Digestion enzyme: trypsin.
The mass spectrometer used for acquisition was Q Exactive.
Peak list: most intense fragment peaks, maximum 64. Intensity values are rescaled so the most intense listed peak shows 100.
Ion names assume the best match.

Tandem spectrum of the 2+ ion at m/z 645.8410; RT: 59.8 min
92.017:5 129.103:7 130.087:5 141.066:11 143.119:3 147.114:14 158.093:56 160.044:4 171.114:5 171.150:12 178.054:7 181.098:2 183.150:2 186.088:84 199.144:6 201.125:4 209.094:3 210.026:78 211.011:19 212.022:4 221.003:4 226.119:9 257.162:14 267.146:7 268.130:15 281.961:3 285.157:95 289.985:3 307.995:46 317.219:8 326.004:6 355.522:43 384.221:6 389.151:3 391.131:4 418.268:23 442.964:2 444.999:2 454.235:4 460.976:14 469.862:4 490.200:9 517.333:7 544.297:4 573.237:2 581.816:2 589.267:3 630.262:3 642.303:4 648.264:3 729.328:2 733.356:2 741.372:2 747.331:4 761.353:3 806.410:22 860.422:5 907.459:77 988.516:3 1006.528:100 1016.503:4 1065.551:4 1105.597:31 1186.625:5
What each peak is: 147.114 is y1, 317.219 is y3, 418.268 is y4, 517.333 is y5, 806.410 is y7, 907.459 is y8, 454.235 is y8²⁺, 1006.528 is y9, 1105.597 is y10, 186.088 is b2, 285.157 is b3, 384.221 is b4, 129.103 is y1-H2O, 130.087 is y1-NH3, 988.516 is y9-H2O, 544.297 is y10-H2O²⁺, 267.146 is b3-H2O, 268.130 is b3-NH3, 158.093 is a2, 257.162 is a3, 143.119 is int. AV-CO, 171.114 is int. AV, 171.150 is int. VV-CO, 199.144 is int. VV, 201.125 is int. VT, 389.151 is int. C(+57.02)EV, 391.131 is int. TC(+57.02)E, 490.200 is int. VTC(+57.02)E
Proposed peptides:
  NAVVTC(+57.02)EVTGIK 0.99
Elemental formula: C54H95N15O19S; Precursor error: +1.9 ppm; Backbone bonds with an ion: 8 of 11; Order taken from the database: N1-A2, C6-E7, G10-I11